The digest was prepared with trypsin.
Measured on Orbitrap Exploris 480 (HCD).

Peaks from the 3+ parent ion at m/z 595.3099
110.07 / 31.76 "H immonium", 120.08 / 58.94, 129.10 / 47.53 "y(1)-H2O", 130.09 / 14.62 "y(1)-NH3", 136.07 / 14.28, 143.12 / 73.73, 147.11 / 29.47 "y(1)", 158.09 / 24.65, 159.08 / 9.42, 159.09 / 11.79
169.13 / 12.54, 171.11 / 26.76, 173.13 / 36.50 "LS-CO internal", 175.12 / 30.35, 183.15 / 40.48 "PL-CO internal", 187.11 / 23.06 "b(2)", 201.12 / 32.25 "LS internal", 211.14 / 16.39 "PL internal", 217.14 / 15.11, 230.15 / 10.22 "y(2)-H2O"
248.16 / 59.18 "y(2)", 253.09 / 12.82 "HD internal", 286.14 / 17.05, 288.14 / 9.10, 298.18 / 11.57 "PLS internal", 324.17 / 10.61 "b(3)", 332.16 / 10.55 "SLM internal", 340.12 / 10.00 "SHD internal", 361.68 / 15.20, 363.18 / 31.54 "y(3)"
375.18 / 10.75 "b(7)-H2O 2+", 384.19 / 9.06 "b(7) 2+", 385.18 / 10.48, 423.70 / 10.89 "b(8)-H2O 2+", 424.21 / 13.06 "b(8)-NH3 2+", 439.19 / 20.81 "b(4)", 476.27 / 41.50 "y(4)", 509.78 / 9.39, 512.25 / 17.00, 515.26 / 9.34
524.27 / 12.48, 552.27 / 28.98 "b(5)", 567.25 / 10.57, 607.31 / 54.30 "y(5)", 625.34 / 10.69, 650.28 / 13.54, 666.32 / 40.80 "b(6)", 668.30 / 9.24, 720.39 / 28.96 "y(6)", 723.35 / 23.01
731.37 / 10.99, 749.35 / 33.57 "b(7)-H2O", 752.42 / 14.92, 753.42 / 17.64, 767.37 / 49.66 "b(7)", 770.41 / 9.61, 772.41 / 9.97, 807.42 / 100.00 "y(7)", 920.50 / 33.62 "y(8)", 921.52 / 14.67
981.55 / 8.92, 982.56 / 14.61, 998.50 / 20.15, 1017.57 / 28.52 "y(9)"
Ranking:
#1 VSHDLNTPLSLMLDTK (prob. 0.99)
Modifications: none; Bond coverage: 14 of 15; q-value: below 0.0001; Order not fixed by the main ion series: V1-S2